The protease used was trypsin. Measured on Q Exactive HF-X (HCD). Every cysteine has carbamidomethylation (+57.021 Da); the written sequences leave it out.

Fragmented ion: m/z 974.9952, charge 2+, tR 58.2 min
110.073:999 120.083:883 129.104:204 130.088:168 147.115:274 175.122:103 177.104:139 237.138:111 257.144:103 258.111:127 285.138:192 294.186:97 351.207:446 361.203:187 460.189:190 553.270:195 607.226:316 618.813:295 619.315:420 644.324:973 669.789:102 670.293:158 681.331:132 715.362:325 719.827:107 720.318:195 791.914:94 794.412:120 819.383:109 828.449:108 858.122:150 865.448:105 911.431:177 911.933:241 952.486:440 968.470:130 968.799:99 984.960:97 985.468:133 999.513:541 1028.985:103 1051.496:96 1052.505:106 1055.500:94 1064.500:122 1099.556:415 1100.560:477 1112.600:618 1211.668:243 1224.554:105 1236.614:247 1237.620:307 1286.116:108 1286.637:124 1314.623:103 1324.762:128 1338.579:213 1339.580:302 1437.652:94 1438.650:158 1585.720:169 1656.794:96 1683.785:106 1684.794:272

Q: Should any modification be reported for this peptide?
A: Yes, it has oxidation on M5.

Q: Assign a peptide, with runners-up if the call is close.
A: EQYGM(ox)LVLGNLAPGEWR
Reliability: firm, 99%

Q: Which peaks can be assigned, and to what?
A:
  175.122 y1
  258.111 b2
  361.203 y2
  460.189 b4-18
  607.226 b5-18
  644.324 y5
  715.362 y6
  720.318 b6-18
  819.383 b7-18
  828.449 y7
  999.513 y9
  1112.600 y10
  1211.668 y11
  1324.762 y12
Further peaks fit a co-eluting peptide: GFGFIEREDGDDVFVHFSAIQSDGFK (3+), giving y1 147.115, y2 294.186, y3 351.207, y5 553.270, y6 681.331, y7 794.412, y8 865.448, y9 952.486, b9 1051.496, y10 1099.556, y11 1236.614, b12 1338.579, b13 1437.652, b15 1683.785